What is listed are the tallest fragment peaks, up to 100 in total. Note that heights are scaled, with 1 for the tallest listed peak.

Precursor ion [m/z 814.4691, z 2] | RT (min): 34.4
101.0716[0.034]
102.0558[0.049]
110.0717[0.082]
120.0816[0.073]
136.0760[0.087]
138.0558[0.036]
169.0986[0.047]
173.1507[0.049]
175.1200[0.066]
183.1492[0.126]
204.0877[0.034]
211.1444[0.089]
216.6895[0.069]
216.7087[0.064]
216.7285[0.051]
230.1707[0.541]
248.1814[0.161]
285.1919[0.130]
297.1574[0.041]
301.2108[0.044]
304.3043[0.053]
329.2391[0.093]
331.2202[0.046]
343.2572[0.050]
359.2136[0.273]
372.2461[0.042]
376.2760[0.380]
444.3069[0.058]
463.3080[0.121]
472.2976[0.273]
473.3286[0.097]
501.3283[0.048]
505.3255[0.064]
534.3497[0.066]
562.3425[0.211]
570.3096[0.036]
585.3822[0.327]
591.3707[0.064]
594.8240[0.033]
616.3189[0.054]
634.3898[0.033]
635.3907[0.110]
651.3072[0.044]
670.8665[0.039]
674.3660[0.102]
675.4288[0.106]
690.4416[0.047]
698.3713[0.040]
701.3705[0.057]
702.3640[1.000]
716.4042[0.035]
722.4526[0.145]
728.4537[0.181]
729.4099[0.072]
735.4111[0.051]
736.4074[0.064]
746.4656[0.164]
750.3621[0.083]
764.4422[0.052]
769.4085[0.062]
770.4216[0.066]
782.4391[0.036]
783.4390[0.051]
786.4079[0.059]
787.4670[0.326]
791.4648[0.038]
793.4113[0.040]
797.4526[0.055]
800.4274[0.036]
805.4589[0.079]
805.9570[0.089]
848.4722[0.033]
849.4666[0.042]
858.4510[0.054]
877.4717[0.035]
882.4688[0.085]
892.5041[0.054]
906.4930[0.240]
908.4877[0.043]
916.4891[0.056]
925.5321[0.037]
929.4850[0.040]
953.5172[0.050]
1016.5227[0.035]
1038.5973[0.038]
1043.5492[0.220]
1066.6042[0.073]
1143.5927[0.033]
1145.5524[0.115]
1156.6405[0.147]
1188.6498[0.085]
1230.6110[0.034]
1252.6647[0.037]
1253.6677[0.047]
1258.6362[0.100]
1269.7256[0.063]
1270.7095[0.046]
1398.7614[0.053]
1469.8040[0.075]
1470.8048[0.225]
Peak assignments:
102.0558 → Imm-E
110.0717 → Imm-H
230.1707 → intact tag
331.2202 → a_1
359.2136 → b_1
376.2760 → y_1
444.3069 → a_2
472.2976 → b_2
505.3255 → y_2
562.3425 → y_3
570.3096 → y_8-NH3²⁺
585.3822 → b_3
675.4288 → y_4
722.4526 → b_4
728.4537 → y_5-H2O
746.4656 → y_5
805.4589 → parent-H2O²⁺
805.9570 → parent-NH3²⁺
882.4688 → b_5
906.4930 → y_6
953.5172 → b_6
1038.5973 → a_7
1043.5492 → y_7
1066.6042 → b_7
1156.6405 → y_8
1252.6647 → b_9
1253.6677 → b_9 M+1
1269.7256 → y_9
Best candidate: [+229.1629]-EILHC[+57.0215]ALGEK[+229.1629]
Chance of being right: 0.99
Chemical formula: C66[13C]8H124N16[15N]2O20S | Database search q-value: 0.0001 | From protein: A-kinase anchor protein SPHKAP (Sphkap, P0C6C0) | Organism: Rattus norvegicus

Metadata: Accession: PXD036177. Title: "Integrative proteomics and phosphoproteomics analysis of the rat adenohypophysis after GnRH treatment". In terms of species, the sample is from Rattus norvegicus. Experimental condition: material: adenohypophysis; multiplexed conditions: negative control and GnRH (gonadorelin) treated. Protease for the digest: trypsin. Acquisition details: instrument Q Exactive HF, fragmentation HCD.